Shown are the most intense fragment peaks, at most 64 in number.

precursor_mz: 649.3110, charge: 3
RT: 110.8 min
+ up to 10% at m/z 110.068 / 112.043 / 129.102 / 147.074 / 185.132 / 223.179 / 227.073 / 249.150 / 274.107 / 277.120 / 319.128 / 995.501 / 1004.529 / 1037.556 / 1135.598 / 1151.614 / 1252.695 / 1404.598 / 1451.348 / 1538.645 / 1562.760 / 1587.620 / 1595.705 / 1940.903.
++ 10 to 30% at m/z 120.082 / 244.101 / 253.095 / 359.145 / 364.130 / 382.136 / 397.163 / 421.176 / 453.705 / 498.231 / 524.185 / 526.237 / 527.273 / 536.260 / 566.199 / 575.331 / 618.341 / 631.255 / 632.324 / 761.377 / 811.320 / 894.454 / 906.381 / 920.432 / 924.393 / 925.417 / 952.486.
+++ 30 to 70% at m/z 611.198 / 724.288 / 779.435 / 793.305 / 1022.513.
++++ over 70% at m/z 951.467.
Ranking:
- DHEDNLSLAGDGFDTVIK (0.99)
PTMs: none; Formula: C83H128N22O32; Error: +2.4 ppm; Bond coverage: 10 of 17; Measured neutral mass: 1944.911 Da
Fragment ions: 951.47 is y9; 793.31 is b7-18; 611.20 is b5; 724.29 is b6; 779.44 is y7; 1022.51 is y10; 811.32 is b7; 253.10 is b2; 894.45 is y8; 924.39 is b8; 906.38 is b8-18; 498.23 is b9^2; 575.33 is y5; 382.14 is b3; 120.08 is immonium F; 364.13 is b3-18; 397.16 is b7-18^2; 453.71 is b8-18^2; 110.07 is immonium H; 129.10 is y1-18; 1135.60 is y11

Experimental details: Derived from Arabidopsis thaliana. Proteins were digested with trypsin. The instrument was TripleTOF 5600.